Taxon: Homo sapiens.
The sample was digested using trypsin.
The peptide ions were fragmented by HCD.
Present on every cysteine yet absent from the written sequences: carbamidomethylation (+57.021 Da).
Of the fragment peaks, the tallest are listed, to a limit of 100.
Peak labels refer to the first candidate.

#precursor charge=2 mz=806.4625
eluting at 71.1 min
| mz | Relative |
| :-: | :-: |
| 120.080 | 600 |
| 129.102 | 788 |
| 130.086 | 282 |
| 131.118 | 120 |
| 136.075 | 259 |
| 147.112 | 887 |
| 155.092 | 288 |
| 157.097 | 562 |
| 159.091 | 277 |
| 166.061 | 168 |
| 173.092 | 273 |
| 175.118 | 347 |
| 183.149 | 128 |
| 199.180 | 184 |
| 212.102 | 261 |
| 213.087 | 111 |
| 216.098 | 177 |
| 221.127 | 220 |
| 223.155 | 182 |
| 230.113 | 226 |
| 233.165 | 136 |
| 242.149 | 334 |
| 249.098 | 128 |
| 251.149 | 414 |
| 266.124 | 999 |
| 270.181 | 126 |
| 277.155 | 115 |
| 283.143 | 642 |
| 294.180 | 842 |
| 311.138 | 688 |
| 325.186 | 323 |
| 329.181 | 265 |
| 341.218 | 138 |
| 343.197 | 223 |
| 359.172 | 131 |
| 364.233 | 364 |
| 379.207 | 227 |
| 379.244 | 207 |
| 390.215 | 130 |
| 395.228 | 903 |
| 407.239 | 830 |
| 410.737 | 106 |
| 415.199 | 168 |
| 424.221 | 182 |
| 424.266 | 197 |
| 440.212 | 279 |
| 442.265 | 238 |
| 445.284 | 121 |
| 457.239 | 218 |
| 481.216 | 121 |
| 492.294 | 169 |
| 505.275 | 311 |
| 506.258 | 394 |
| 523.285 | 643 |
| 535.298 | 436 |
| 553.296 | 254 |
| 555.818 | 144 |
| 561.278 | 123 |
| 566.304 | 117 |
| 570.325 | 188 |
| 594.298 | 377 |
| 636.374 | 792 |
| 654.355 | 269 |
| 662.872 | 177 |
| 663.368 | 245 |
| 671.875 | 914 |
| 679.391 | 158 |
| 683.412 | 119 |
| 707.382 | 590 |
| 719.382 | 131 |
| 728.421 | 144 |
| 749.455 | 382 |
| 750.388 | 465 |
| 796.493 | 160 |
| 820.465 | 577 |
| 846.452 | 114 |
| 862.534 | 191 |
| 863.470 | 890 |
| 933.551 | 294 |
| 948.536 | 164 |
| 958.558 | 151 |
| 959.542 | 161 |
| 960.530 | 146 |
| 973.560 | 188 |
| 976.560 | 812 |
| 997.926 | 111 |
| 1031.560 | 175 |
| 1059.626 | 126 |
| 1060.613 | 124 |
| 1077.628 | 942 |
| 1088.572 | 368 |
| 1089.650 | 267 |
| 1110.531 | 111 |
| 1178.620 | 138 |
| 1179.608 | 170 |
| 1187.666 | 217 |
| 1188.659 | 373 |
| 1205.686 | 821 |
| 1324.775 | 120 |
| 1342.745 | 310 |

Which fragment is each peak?
m/z 147.112: y1
m/z 294.180: y2
m/z 395.228: y3
m/z 523.285: y4
m/z 636.374: y5
m/z 749.455: y6
m/z 862.534: y7
m/z 1077.628: y9
m/z 1205.686: y10
m/z 1342.745: y11
m/z 671.875: y11(2+)
m/z 728.421: y12(2+)
m/z 157.097: b1
m/z 270.181: b2
m/z 407.239: b3
m/z 535.298: b4
m/z 750.388: b6
m/z 863.470: b7
m/z 976.560: b8
m/z 130.086: y1-NH3
m/z 277.155: y2-NH3
m/z 505.275: y4-H2O
m/z 506.258: y4-NH3
m/z 1059.626: y9-H2O
m/z 1187.666: y10-H2O
m/z 1188.659: y10-NH3
m/z 662.872: y11-H2O(2+)
m/z 663.368: y11-NH3(2+)
m/z 846.452: b7-NH3
m/z 129.102: a1
m/z 379.244: a3
m/z 212.102: internal QT-H2O
m/z 216.098: internal TN
m/z 223.155: internal IH-CO
m/z 230.113: internal QT
m/z 242.149: internal LQ
m/z 251.149: internal IH
m/z 266.124: internal HQ
m/z 325.186: internal LQT-H2O
m/z 329.181: internal TNL
m/z 341.218: internal NLI
m/z 343.197: internal LQT
m/z 379.207: internal IHQ
m/z 442.265: internal TNLI
m/z 457.239: internal QTNL
m/z 481.216: internal HQTN
m/z 120.080: immonium F

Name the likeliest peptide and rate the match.
(carb)-LIHQTNLILQTFK
Confidence: high, 99%

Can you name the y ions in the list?
y1, y2, y3, y4, y5, y6, y7, y9, y10, y11 and y12.

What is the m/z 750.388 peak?
m/z 750.388 is assigned as b6, that is, the first 6 residues (LIHQTN), charge 1+.